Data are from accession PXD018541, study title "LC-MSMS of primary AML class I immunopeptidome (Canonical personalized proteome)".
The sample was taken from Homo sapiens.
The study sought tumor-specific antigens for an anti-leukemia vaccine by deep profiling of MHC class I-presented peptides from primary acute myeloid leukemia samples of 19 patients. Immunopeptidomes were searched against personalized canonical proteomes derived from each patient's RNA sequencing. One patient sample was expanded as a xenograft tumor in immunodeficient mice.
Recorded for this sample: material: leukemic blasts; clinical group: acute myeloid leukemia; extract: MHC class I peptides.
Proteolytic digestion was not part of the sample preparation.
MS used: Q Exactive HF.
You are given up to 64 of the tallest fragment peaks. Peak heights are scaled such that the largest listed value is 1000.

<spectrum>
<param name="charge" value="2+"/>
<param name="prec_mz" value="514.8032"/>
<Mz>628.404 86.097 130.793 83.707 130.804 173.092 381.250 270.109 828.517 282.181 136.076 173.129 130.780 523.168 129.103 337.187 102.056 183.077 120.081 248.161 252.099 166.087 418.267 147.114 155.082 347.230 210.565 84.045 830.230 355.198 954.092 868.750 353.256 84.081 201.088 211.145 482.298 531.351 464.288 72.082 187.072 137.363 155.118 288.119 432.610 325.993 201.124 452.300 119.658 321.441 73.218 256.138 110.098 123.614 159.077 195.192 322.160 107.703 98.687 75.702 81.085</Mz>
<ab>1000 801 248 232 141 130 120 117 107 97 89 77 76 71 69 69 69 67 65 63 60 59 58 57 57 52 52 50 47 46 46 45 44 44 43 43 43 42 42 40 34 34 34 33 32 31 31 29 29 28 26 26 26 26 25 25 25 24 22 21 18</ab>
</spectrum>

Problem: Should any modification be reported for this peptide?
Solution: No, there is none to report.

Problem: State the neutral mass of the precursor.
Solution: 1027.592 Da [(m/z − 1.00728) × 2].

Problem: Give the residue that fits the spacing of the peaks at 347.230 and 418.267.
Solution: Delta = 71.037; match: alanine (A) (residue mass 71.037).

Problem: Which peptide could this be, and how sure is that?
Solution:
* EASLPLAVTK (prob. 99%)

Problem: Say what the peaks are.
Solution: 628.404 [y6] | 86.097 [imm. L/I] | 173.092 [a2] | 381.250 [internal PLAV] | 270.109 [b3-18] | 828.517 [y8] | 282.181 [internal PLA] | 173.129 [internal SL-28] | 129.103 [y1-18] | 102.056 [a1] | 183.077 [b2-18] | 248.161 [y2] | 418.267 [y4] | 147.114 [y1] | 347.230 [y3] | 84.045 [imm. E-18] | 84.081 [imm. K-17] | 201.088 [b2] | 211.145 [internal LP] | 482.298 [internal PLAVT] | 531.351 [y5] | 72.082 [imm. V] | 288.119 [b3] | 201.124 [internal SL] | 159.077 [internal AS]